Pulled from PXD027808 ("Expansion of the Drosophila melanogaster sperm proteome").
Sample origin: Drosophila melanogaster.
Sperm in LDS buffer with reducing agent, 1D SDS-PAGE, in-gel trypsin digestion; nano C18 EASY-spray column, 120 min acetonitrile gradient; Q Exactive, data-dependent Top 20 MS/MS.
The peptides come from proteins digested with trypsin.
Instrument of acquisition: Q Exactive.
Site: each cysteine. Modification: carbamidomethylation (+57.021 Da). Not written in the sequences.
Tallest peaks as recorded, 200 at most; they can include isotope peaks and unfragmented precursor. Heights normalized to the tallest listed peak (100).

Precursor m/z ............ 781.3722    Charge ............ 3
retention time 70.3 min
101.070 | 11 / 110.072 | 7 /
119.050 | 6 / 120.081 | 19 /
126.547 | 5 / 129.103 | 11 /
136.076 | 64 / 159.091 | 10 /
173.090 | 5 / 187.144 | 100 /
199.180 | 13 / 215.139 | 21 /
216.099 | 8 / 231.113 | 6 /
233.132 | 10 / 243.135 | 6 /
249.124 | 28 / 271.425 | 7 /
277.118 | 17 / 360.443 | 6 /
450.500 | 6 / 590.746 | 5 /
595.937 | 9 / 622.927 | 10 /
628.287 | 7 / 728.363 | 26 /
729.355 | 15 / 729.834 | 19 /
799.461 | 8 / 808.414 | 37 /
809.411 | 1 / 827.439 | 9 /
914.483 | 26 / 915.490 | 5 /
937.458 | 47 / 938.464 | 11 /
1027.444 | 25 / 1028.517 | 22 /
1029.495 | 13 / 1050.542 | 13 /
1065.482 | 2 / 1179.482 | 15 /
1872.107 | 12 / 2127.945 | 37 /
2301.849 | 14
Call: TIDDM[+15.9949]DKTQDLLEAENAYLK (confidence 90%)
Modifications: oxidation on M5
Molecular formula: C99H160N24O39S
Theoretical neutral mass: 2341.0995 Da
Mass error: -2.0 ppm
Explained intensity: 50%
Cleavages seen: 5 of 19
Observed mass: 2341.095 Da
Order taken from the database: T1-I2, D3-D10, A14-K20
Peak identities:
- y7, 808.414
- y8, 937.458
- y9, 1050.542
- y18, 2127.945
- b2, 215.139
- b10, 1179.482
- y1-H2O, 129.103
- a2, 187.144
- LE internal, 243.135
- imm Q, 101.070
- imm Y, 136.076
- y7 13C, 809.411
- y8 13C, 938.464